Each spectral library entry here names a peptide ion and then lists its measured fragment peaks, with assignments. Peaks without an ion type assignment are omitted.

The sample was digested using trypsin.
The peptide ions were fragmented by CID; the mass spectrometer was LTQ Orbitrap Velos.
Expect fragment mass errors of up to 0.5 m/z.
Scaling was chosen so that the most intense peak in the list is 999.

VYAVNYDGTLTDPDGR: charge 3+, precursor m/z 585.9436
738.4 = 999 <y14-H2O²⁺> / 539.8 = 325 <b10-H2O²⁺> / 660.3 = 269 <y6> / 559.3 = 241 <y5> / 444.2 = 227 <y4> / 653.3 = 147 <y12-H2O²⁺>
983.5 = 131 <b9> / 263.1 = 128 <b2> / 820.1 = 113 <y15-H2O²⁺> / 235.1 = 110 <a2> / 656.8 = 86 <b12²⁺> / 710.4 = 77 <b6>
747.6 = 69 <y14²⁺> / 433.4 = 65 <b4> / 661.4 = 64 <y6 M+1> / 547.3 = 63 <b5> / 492.4 = 62 <b9²⁺>
Confidence: near certain, 99%

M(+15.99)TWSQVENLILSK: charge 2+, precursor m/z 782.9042
1130.6 = 999 <y10> / 915.4 = 835 <y8> / 816.4 = 754 <y7> / 1043.6 = 488 <y9> / 773.7 = 454 <precursor-H2O²⁺> / 460.3 = 449 <y4>
1316.7 = 366 <y11> / 687.5 = 349 <y6> / 1131.5 = 305 <y10 M+1> / 1218.5 = 300 <b10> / 817.5 = 280 <y7 M+1> / 749.2 = 276 <b6>
435.1 = 272 <b3> / 1105.4 = 265 <b9> / 347.2 = 219 <y3> / 916.6 = 215 <y8 M+1> / 1317.8 = 170 <y11 M+1> / 1331.6 = 168 <b11>
650.3 = 166 <b5> / 1044.6 = 122 <y9 M+1> / 1314.6 = 119 <b11-NH3> / 522.3 = 114 <b4 or y9²⁺> / 504.2 = 108 <b4-H2O>
Confidence: near certain, 99%

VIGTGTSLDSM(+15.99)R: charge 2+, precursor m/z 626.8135
617.9 = 999 <precursor-H2O²⁺> / 520.8 = 442 <y10²⁺> / 1040.4 = 413 <y10> / 1041.4 = 212 <y10 M+1> / 882.4 = 207 <y8> / 524.2 = 169 <y4>
724.3 = 137 <y6> / 883.4 = 126 <y8 M+1> / 1022.4 = 92 <y10-H2O> / 637.3 = 78 <y5> / 826.3 = 72 <b9-H2O> / 825.4 = 71 <y7>
409.1 = 67 <y3> / 983.4 = 64 <y9> / 598.2 = 54 <b7-H2O> / 711.3 = 52 <b8-H2O> / 984.4 = 51 <y9 M+1> / 213.0 = 49 <b2>
844.4 = 44 <b9> / 428.2 = 37 <b5> / 638.3 = 37 <y5 M+1> / 371.1 = 36 <b4> / 712.3 = 31 <b8-H2O M+1> / 864.4 = 29 <y8-H2O>
525.1 = 29 <y4 M+1>
Confidence: near certain, 99%

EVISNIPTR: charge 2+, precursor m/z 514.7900
373.1 = 999 <y3> / 638.3 = 793 <b6-H2O> / 505.3 = 499 <precursor-H2O²⁺> / 687.3 = 400 <y6> / 800.4 = 328 <y7> / 486.3 = 152 <y4>
400.6 = 141 <y7²⁺> / 600.3 = 139 <y5> / 656.3 = 102 <b6> / 525.3 = 81 <b5-H2O> / 324.1 = 78 <b3-H2O> / 229.0 = 47 <b2>
211.0 = 46 <b2-H2O> / 175.1 = 45 <y1> / 201.0 = 40 <a2> / 342.2 = 39 <b3> / 411.2 = 36 <b4-H2O> / 801.3 = 35 <y7 M+1>
487.2 = 33 <y4 M+1> / 657.4 = 29 <b6 M+1> / 374.1 = 26 <y3 M+1>
Confidence: near certain, 99%